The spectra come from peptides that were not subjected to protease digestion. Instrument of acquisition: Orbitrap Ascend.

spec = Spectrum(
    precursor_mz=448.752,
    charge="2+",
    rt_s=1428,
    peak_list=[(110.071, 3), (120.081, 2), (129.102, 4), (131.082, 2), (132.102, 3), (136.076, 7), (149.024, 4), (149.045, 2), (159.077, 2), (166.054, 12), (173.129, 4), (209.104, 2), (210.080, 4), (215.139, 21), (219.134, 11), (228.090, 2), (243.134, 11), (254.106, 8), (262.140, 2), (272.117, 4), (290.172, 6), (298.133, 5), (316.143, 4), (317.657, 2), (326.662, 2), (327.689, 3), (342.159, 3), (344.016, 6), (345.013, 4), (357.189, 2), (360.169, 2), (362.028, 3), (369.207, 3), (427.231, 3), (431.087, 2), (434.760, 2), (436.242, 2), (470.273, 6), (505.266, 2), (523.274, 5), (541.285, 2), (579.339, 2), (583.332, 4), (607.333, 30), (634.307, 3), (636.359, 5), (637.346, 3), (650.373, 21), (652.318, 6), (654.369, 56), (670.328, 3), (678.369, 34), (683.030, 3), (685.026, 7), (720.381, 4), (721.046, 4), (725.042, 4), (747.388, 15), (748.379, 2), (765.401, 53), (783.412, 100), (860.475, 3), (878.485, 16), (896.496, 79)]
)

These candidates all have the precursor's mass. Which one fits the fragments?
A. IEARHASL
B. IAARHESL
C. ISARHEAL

A - IEARHASL.

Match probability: 99%
Ions assigned:
  110.071 H immonium
  131.082 int. AS-CO
  132.102 y1
  159.077 int. AS
  209.104 int. HA
  215.139 a2
  219.134 y2
  243.134 b2
  290.172 y3
  327.689 y6++
  357.189 int. EAR
  427.231 y4
  436.242 int. ARHA
  470.273 b4
  579.339 a5
  583.332 y5
  607.333 b5
  636.359 y6-H2O
  637.346 y6-NH3
  650.373 a6
  654.369 y6
  678.369 b6
  747.388 b7-H2O
  748.379 b7-NH3
  765.401 b7
  783.412 y7
  896.496 prec